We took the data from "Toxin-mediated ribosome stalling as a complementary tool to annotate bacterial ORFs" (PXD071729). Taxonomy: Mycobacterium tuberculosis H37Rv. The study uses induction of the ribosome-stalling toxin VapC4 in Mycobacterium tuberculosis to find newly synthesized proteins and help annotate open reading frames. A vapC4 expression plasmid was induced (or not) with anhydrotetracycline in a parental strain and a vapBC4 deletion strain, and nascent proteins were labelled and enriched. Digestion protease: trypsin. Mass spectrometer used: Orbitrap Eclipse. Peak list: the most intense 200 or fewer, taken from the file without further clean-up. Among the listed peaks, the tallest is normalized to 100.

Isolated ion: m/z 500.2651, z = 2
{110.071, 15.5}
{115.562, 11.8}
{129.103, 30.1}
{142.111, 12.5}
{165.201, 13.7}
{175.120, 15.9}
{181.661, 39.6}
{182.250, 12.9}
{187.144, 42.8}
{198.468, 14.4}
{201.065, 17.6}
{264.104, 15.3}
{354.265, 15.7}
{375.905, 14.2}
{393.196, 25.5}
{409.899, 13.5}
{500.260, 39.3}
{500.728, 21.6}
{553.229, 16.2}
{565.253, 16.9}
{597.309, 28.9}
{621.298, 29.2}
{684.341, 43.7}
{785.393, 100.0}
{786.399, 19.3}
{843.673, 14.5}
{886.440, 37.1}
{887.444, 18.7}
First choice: ITTSGVHER
Chance of being right: 99%
PTMs: none | Chemical formula: C41H70N14O15 | Precursor mass error: +1.1 ppm | Explained intensity: 50% | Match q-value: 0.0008 | Taxon: Mycobacterium tuberculosis | Precursor neutral mass: 998.516 Da | Order taken from the database: G5-E8
Assigned peaks: 110.07: imm. H, 175.12: y(1), 187.14: a(2), 393.20: y(7)^2, 597.31: y(5), 684.34: y(6), 785.39: y(7), 786.40: y(7) iso1, 886.44: y(8), 887.44: y(8) iso1